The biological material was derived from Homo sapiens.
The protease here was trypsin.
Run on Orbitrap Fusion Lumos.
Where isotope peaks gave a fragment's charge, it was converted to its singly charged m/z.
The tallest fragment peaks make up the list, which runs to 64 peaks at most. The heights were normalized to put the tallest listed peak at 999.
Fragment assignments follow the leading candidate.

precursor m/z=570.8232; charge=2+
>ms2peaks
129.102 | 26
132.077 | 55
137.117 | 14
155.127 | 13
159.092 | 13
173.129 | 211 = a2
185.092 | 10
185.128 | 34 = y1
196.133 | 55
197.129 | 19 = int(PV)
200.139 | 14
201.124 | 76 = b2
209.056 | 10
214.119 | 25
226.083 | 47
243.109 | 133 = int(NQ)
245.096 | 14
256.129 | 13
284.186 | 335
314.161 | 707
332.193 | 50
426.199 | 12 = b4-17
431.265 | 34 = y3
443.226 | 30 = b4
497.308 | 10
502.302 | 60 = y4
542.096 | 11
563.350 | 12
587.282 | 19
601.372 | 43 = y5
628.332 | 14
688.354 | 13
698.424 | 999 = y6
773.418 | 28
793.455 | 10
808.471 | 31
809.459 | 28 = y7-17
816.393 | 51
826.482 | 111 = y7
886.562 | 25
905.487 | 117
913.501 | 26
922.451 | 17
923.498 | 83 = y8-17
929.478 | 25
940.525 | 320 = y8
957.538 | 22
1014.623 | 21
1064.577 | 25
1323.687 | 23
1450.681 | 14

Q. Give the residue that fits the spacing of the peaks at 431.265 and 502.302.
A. A difference of 71.037 is observed; it matches alanine (A), residue mass 71.037.

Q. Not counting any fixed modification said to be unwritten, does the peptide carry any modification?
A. Yes, record a heavy SILAC label on R10.

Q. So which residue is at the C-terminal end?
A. R, arginine.

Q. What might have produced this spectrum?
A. SINQPVAFVR[Label:13C(6)15N(4)] (99%)

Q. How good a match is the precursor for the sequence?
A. The mass error is -0.7 ppm, as the calculated m/z is 570.8236.

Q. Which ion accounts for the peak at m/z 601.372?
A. m/z 601.372 = y5; the last 5 residues (VAFVR), charge 1+.